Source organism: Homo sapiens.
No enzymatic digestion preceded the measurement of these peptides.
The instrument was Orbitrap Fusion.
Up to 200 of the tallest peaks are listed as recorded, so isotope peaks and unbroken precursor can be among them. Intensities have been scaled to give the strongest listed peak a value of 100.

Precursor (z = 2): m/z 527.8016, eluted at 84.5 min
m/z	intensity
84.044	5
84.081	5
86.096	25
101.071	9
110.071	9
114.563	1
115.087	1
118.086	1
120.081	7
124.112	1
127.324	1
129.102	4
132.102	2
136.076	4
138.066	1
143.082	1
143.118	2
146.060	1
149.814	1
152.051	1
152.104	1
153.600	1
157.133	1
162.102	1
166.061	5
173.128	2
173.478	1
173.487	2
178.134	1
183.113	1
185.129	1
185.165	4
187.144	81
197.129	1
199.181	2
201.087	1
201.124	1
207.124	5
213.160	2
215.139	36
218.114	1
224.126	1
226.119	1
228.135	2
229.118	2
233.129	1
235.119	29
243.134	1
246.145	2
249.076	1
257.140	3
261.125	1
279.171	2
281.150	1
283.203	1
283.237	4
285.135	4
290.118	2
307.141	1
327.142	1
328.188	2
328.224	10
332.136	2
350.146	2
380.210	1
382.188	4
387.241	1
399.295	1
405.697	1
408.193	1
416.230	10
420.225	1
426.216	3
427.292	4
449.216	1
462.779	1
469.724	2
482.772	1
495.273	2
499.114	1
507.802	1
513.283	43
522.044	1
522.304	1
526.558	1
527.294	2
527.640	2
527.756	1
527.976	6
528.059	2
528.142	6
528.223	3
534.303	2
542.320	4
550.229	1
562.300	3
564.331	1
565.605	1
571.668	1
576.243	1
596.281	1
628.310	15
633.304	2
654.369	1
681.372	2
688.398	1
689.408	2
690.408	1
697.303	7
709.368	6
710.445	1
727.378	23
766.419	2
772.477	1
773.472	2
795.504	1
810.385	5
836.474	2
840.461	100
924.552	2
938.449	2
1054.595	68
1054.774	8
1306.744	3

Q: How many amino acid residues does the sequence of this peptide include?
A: A total of 9 residues.

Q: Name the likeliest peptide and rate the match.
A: TILVDPHFL
How sure: near certain

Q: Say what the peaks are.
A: 132.102 y1 | 279.171 y2 | 416.230 y3 | 513.283 y4 | 628.310 y5 | 727.378 y6 | 840.461 y7 | 215.139 b2 | 328.224 b3 | 427.292 b4 | 542.320 b5 | 495.273 y4-18 | 709.368 y6-18 | 197.129 b2-18 | 187.144 a2 | 399.295 a4 | 1054.595 precursor | 185.165 LV-28 internal | 207.124 PH-28 internal | 213.160 LV internal | 235.119 PH internal | 257.140 HF-28 internal | 285.135 HF internal | 328.188 LVD internal | 350.146 DPH internal | 382.188 PHF internal | 449.216 VDPH internal | 86.096 immonium L/I | 110.071 immonium H | 120.081 immonium F

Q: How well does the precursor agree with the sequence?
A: m/z (calc) = 527.8002; error = +2.6 ppm.

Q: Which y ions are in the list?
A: y1, y2, y3, y4, y5, y6 and y7.